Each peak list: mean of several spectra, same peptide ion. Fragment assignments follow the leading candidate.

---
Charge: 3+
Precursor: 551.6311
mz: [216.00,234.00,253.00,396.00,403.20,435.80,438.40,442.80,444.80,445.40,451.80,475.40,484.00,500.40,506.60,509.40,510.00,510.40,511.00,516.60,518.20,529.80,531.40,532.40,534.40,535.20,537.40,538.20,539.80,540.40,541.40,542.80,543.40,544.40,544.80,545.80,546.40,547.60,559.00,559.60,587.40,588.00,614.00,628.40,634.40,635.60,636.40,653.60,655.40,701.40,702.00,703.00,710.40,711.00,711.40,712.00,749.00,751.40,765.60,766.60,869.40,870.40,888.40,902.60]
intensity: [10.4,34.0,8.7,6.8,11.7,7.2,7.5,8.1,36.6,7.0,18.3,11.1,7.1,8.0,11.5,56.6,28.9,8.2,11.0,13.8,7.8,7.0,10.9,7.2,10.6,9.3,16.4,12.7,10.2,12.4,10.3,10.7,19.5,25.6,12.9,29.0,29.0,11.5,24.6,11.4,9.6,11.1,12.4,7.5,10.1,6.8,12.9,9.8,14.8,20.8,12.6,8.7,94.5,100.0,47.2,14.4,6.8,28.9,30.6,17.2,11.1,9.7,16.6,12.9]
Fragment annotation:
y5: 537.40
y6 +V: 636.40
y7 +D: 751.40
y8 +H: 888.40
y8 2+: 444.80
y14 2+: 749.00
b4: 438.40
b7 +LTI: 765.60
b8 +H: 902.60
b8 2+: 451.80
b9 2+ +D: 509.40
b10 2+ +V: 559.00
b11 2+ +G: 587.40
b13 2+ +MD: 710.40
b5-NH3: 534.40
p-H2O 3+: 545.80
b7 iso1: 766.60
Candidate sequences:
- RPAILTIHDVGMDSK (0.99)
Modified residues: none | Chemical formula: C71H121N21O22S | Monoisotopic mass: 1651.8716 Da | Matched intensity: 38% | Backbone bonds with an ion: 8 of 14 | Protein match: Protein NDRG2 (ndrg2, Q5PR98) | Protein positions: 62-76 | Organism: Danio rerio | Stretches of unproven order: P2-I4, L5-I7, M12-D13, S14-K15

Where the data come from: The sample comes from Danio rerio. The fragments were produced by CID. Fragment tolerance: 0.5 m/z.